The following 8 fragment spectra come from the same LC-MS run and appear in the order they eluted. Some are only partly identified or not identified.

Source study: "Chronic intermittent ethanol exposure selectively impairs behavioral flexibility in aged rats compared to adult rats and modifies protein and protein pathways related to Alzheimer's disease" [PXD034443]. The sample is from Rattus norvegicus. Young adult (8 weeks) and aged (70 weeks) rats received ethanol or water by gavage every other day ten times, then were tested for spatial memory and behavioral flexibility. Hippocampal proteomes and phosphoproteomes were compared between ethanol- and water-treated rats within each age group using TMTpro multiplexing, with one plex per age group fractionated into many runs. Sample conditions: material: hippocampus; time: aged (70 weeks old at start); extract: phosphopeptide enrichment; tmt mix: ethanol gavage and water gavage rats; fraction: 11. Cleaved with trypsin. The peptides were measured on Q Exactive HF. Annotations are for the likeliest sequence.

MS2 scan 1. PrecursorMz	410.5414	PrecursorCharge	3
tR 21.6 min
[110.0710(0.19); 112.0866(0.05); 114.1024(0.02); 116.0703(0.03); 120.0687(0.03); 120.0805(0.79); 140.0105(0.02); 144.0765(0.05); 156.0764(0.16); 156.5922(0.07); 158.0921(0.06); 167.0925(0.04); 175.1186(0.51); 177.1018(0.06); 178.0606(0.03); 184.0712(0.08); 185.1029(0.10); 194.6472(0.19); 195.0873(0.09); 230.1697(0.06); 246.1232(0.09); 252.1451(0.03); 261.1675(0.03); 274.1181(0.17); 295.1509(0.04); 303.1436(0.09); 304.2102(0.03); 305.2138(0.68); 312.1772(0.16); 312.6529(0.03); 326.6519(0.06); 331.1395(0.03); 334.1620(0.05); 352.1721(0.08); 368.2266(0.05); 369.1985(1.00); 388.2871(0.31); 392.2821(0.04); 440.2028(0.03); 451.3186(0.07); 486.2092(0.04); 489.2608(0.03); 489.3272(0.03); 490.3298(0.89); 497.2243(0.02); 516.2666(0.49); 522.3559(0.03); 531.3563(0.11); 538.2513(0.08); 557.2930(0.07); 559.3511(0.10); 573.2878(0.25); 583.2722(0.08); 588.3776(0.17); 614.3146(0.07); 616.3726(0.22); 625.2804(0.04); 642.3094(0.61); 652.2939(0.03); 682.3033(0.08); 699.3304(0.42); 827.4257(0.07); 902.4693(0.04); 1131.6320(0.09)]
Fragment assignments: none made
Shortlist: unknown

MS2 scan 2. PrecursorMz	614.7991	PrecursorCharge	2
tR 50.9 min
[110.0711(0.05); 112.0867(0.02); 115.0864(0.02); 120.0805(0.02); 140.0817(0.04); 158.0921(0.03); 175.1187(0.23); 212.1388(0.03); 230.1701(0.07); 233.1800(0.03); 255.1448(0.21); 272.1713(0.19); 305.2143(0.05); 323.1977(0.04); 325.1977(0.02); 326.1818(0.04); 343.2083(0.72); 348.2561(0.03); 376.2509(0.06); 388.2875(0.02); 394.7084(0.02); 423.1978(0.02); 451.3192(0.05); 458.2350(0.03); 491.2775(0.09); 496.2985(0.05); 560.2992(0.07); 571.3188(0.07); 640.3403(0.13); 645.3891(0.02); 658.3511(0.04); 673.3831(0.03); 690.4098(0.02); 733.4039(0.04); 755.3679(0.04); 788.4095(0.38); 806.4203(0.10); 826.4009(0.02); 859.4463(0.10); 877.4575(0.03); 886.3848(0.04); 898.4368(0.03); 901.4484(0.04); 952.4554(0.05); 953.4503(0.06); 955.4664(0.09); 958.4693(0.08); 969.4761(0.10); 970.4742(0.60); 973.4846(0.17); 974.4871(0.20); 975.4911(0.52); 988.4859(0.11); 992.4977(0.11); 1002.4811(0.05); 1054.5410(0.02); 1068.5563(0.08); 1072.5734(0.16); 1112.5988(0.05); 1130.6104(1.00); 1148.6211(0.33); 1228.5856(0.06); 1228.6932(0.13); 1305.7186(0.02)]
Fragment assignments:
175.1187	y1+ +R
272.1713	y2+ +P
343.2083	y3+ +A
458.2350	y4+ +D
571.3188	y5+ +L
376.2509	b1+ +[TMTpro]-A
491.2775	b2+ +D
886.3848	b5+ +S[Phospho]LD
158.0921	y1-NH3+
255.1448	y2-NH3+
325.1977	y3-H2O+
326.1818	y3-NH3+
640.3403	y6-H3PO4+
755.3679	y7-H3PO4+
560.2992	b3-H3PO4+
673.3831	b4-H3PO4+
788.4095	b5-H3PO4+
859.4463	b6-H3PO4+
348.2561	a1+
1228.5856	precursor+
112.0867	immonium R-NH3
305.2143	intact tag
Shortlist:
1. [TMTpro]-ADS[Phospho]LDAPR: 99%
Elemental formula: C42[13C]7H83N12[15N]2O20P

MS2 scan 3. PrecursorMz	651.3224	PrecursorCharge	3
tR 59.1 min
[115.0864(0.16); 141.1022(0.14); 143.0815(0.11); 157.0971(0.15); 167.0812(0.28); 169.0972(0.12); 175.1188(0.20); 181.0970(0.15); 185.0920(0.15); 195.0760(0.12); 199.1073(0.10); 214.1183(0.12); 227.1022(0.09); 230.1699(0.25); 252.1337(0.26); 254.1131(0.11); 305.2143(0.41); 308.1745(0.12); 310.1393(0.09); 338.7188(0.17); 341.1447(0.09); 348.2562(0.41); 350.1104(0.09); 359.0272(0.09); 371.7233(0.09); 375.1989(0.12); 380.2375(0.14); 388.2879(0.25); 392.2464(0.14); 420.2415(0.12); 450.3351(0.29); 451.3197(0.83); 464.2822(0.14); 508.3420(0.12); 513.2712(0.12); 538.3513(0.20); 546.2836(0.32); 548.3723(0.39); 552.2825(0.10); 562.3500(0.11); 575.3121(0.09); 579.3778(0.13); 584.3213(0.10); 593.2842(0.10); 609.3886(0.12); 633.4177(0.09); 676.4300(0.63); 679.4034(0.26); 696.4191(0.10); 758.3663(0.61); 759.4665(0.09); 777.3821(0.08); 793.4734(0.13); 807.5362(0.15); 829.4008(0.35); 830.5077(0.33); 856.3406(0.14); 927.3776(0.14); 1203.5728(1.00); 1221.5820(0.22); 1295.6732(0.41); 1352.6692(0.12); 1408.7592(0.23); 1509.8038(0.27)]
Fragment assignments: none made
Shortlist: no peptide assigned

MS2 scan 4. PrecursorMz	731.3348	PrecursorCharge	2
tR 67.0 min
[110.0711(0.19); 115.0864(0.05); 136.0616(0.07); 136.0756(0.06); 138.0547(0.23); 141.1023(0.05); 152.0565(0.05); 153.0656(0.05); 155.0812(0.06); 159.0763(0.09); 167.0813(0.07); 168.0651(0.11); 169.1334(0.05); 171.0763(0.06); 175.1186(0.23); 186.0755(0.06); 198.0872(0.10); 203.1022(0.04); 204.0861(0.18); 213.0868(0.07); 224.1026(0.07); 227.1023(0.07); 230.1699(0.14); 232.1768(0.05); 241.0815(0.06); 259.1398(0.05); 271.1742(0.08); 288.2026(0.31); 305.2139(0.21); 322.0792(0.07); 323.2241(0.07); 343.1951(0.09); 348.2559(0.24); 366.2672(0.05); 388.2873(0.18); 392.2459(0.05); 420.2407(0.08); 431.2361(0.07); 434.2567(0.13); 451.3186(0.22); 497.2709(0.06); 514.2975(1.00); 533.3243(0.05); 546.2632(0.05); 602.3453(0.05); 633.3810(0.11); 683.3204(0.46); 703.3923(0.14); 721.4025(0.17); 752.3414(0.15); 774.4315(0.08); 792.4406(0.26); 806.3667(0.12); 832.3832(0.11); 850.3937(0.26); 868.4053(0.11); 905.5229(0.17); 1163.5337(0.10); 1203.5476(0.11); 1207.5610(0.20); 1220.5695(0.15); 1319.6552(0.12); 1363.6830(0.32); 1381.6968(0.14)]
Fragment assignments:
175.1186	y1+ +R
288.2026	y2+ +L
514.2975	y4+ +PE
434.2567	b1+ +[TMTpro]-E
271.1742	y2-NH3+
497.2709	y4-NH3+
850.3937	b5-H3PO4+
305.2139	intact tag
Shortlist:
1. [TMTpro]-ETS[Phospho]MDPELR: 40%
2. [TMTpro]-ET[Phospho]SMDPELR: 25%
Same sequence; the site is what is uncertain.

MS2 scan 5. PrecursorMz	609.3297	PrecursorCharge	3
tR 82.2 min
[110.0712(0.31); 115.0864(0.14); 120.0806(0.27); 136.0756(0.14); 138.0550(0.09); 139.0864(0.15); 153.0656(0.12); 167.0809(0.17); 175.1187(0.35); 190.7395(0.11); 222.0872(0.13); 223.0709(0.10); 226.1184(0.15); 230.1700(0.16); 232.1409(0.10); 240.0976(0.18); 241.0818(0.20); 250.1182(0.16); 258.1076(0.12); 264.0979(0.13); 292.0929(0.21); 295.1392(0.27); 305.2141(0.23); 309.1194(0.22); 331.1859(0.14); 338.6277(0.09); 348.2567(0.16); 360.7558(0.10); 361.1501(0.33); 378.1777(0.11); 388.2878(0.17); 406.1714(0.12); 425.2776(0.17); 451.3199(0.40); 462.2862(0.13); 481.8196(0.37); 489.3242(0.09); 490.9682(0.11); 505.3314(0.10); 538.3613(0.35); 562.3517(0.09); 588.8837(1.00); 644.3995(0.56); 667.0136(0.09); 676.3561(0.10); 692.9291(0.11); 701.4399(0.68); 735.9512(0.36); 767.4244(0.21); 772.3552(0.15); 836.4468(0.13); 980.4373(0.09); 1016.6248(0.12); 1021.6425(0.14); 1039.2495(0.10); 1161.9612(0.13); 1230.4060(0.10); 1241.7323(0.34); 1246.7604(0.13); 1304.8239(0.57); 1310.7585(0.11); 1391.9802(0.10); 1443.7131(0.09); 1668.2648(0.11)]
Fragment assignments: none made
Shortlist: no reliable match

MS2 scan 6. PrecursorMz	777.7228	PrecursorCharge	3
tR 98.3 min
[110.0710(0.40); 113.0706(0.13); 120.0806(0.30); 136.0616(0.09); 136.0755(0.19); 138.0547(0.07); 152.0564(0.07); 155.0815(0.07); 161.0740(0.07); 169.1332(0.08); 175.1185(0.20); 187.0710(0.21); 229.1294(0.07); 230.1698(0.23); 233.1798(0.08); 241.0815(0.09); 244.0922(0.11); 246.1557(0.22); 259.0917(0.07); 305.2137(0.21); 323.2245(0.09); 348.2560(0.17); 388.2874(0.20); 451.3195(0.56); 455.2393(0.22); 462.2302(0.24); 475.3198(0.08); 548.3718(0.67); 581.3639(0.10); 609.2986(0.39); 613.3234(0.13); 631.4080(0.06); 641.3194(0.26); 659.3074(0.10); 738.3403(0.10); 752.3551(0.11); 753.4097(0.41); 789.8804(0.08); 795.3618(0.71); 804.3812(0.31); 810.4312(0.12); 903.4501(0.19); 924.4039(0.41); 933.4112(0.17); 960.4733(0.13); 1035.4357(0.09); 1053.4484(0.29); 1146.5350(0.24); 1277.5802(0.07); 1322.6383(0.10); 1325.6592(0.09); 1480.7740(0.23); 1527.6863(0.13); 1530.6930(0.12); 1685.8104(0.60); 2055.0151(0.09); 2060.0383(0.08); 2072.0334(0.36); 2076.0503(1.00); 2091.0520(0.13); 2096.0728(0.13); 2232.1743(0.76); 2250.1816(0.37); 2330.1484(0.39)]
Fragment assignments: none made
Shortlist: unassigned

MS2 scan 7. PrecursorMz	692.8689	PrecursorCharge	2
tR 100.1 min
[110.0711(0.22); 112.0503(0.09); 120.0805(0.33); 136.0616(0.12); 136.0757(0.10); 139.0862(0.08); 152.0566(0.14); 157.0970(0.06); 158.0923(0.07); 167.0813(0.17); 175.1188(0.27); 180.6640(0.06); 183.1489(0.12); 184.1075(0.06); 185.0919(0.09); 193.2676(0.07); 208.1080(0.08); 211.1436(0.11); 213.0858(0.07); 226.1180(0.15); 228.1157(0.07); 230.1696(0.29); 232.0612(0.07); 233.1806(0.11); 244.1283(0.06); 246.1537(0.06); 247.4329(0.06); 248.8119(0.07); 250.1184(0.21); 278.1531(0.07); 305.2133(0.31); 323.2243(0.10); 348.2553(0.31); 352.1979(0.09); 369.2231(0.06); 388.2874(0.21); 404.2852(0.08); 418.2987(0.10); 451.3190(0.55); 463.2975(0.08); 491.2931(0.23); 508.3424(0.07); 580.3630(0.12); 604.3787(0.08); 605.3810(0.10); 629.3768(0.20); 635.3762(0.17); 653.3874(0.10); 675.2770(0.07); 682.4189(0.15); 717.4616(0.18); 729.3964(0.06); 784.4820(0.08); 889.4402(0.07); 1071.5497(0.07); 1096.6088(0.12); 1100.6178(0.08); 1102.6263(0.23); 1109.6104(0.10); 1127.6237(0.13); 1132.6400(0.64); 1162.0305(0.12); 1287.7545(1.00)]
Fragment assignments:
175.1188	y1+ +R
246.1537	y2+ +A
491.2931	b1+ +[TMTpro]-W
604.3787	b2+ +I
717.4616	b3+ +L
158.0923	y1-NH3+
463.2975	a1+
305.2133	intact tag
Shortlist:
1. [TMTpro]-WILPS[Phospho]SAAR: 40%
2. [TMTpro]-WILPSS[Phospho]AAR: 20%
Same sequence; the site is what is uncertain.

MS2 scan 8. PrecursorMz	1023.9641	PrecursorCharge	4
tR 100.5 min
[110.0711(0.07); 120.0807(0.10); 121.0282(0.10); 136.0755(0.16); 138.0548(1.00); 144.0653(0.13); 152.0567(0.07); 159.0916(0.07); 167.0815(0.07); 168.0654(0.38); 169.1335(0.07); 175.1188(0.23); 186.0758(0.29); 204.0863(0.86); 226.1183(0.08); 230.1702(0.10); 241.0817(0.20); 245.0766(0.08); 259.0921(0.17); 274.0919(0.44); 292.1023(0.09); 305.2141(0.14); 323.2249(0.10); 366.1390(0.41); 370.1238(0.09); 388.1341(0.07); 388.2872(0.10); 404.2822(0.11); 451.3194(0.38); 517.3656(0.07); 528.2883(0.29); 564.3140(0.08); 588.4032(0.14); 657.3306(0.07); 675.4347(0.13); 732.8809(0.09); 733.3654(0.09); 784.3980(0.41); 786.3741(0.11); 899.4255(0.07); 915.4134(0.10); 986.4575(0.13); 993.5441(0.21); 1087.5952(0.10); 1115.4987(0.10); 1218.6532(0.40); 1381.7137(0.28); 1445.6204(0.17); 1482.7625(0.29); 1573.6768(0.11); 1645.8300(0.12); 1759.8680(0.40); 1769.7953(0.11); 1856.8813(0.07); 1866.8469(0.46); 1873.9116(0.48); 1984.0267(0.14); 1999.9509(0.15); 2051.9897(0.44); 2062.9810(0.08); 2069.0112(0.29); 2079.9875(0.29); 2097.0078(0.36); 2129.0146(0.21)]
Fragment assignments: none made
Shortlist: no reliable match